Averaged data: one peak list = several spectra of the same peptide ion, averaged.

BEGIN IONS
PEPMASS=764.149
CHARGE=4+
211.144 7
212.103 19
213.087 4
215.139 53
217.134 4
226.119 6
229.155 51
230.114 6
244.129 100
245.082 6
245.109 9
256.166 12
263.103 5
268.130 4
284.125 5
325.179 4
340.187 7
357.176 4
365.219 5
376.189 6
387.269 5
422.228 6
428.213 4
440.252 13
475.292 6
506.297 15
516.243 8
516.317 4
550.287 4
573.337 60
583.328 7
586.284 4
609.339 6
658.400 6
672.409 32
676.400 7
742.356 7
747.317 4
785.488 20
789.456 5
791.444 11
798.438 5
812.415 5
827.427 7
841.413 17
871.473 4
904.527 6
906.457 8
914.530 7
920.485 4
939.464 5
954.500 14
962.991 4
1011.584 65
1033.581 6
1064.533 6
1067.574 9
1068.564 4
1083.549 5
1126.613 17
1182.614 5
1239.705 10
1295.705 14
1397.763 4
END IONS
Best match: ALAMEPEVLLFDEPTSALDPELVGEVLR, secure, 99%
Molecular formula: C137H221N31O45S
Calculated monoisotopic mass: 3052.5679 Da
Intensity explained: 45%
From protein: Histidine/lysine/arginine/ornithine transport ATP-binding protein HisP (hisP, P07109)
Order not shown by the fragments: A1-A3, M4-E5, P6-E7, D12-E13, P14-T15, S16-A17, V26-R28
Ion assignments: y9 (1011.58), y5 (573.34), y6 (672.41), y7 (785.49), y10 (1126.61), b8 (841.41), y9^2 (506.30), b9 (954.50), b3 (256.17), y11 (1239.71), b10 (1067.57), b5 (516.24), b7 (742.36), y8 (914.53), internal PEL (340.19), internal DE (245.08), internal LFD (376.19), y15^2 (798.44), internal FD (263.10), y3 (387.27), internal DP (213.09), internal PTSA (357.18), y4 (516.32), y17^2 (920.49), b10+i (1068.56), y13 (1397.76)

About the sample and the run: The sample was prepared from Escherichia coli. Fragmentation was carried out by HCD.